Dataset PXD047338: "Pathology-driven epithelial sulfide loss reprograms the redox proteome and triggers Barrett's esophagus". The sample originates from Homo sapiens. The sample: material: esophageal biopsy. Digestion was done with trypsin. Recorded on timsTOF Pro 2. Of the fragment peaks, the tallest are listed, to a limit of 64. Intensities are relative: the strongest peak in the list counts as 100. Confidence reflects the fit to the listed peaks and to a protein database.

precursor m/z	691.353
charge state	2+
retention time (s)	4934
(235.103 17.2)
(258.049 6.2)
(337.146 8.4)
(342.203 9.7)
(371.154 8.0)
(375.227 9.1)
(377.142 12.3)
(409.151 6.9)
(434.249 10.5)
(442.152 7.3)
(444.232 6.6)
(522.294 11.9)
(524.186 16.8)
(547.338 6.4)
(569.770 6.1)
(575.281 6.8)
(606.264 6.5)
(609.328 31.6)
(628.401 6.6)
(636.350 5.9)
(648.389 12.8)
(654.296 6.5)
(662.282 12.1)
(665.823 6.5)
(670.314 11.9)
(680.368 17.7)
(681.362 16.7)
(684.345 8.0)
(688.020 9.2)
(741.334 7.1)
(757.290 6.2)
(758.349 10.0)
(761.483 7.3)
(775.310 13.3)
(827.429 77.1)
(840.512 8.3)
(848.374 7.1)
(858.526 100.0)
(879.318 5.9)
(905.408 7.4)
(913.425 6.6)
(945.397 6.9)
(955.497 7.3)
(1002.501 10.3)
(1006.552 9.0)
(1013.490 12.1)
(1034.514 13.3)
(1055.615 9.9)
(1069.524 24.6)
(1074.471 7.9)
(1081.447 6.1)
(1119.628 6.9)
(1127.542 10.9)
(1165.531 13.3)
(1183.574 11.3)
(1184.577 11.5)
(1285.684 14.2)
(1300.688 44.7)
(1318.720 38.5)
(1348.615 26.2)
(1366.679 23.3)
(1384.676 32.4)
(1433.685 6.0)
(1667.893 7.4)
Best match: DFNM[Oxidation]PLTISSLK (confidence 99%)
PTMs: oxidation on M4
Chemical formula: C61H100N14O20S
Theoretical neutral mass: 1380.6959 Da
Matched intensity: 20%
Bonds covered: 6 of 11
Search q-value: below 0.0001
Source protein: PDZ and LIM domain protein 5 (PDLIM5, Q96HC4)
Residues: 23-34
Organism: Homo sapiens
Neutral mass: 1380.691 Da
Labelled peaks: 858.526 is y8; 524.186 is b4; 648.389 is y6; 377.142 is b3; 670.314 is b6-CH4SO; 840.512 is y8-H2O; 761.483 is y7; 1119.628 is y10; 547.338 is y5
Looks chimeric with: SLNNQFASFIDK [z=2] - 522.294 is y4; 827.429 is y7; 1069.524 is y9; 1183.574 is y10